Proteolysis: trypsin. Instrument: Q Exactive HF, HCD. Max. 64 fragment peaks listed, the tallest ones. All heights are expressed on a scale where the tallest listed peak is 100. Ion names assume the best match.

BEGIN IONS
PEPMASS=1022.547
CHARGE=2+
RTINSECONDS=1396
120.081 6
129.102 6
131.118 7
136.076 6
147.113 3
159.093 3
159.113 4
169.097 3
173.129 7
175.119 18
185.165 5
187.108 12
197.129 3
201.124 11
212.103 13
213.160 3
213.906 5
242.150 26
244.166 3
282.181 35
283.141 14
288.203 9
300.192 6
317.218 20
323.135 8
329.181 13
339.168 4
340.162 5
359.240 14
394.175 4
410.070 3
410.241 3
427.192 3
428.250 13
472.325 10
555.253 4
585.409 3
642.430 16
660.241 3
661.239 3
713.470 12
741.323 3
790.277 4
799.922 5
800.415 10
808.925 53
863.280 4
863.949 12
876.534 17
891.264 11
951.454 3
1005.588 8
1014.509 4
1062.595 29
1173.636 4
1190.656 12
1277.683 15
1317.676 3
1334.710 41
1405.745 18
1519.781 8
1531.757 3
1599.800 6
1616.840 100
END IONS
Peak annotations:
175.119  y1 +R
288.203  y2 +I
359.240  y3 +A
472.325  y4 +L
585.409  y5 +L
642.430  y6 +G
713.470  y7 +A
876.534  y8 +Y
1062.595  y10 +GE
1190.656  y11 +Q
1277.683  y12 +S
1334.710  y13 +G
1405.745  y14 +A
1519.781  y15 +N
1616.840  y16 +P
808.925  y16(2+)
187.108  b2 +VS
300.192  b3 +L
428.250  b4 +Q
1173.636  y11-NH3
1317.676  y13-NH3
799.922  y16-H2O(2+)
800.415  y16-NH3(2+)
863.949  y17-H2O(2+)
169.097  b2-H2O
282.181  b3-H2O
410.241  b4-H2O
159.113  a2
173.129  int. SL-CO
201.124  int. SL
212.103  int. PN
242.150  int. LQ
283.141  int. PNA
329.181  int. SLQ
340.162  int. QPN
427.192  int. PNAGS
555.253  int. PNAGSQ
136.076  Y immonium
Hits:
#1 VSLQPNAGSQGEYAGLLAIR	almost certain
Modified residues: none
Explained intensity: 81%
Backbone bonds with an ion: 17 of 19
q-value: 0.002